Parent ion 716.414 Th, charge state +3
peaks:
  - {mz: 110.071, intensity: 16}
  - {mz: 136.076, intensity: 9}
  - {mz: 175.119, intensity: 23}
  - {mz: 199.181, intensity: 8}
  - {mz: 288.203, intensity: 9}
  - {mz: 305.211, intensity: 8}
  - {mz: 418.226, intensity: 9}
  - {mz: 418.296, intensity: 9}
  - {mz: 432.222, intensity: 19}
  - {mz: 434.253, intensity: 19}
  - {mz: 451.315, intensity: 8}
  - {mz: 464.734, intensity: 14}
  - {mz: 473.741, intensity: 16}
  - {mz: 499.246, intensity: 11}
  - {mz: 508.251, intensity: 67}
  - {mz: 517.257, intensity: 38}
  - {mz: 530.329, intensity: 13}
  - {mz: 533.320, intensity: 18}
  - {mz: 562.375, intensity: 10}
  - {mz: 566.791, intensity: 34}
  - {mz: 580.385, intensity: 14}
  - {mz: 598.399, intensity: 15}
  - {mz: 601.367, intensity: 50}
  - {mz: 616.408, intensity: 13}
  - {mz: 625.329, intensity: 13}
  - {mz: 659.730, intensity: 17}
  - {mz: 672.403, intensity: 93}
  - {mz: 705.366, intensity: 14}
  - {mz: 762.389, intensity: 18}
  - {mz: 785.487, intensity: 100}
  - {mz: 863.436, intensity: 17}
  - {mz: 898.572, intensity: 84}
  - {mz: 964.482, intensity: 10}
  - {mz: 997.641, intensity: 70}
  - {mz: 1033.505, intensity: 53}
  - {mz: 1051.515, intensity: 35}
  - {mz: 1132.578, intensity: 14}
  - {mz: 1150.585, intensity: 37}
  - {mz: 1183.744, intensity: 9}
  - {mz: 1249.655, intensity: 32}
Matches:
* [iTRAQ8plex]-EVGDGTTSVVIIAAELLR	0.99
Formula: C87[13C]7H163N24[15N]O31
Calculated mass: 2146.2152 Da
Share of listed intensity explained: 68%
Cleavages seen: 15 of 17
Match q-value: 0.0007
Protein: T-complex protein 1 subunit alpha (PTTT1_LOCUS53439, A0A8J9X7J5)
Peaks accounted for: {"175.119": "y1", "288.203": "y2", "530.329": "y4", "601.367": "y5", "672.403": "y6", "785.487": "y7", "898.572": "y8", "997.641": "y9", "1183.744": "y11", "434.253": "b1", "533.320": "b2", "705.366": "b4", "762.389": "b5", "863.436": "b6", "964.482": "b7", "1051.515": "b8", "1150.585": "b9", "1249.655": "b10", "1033.505": "b8-H2O", "1132.578": "b9-H2O", "305.211": "whole tag"}

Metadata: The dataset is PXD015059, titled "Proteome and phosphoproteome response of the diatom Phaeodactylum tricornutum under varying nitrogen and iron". This sample is of Phaeodactylum tricornutum origin. The sample: material: cells. Peptides were generated by digestion with trypsin. Measurements were performed with LTQ Orbitrap Velos as the instrument.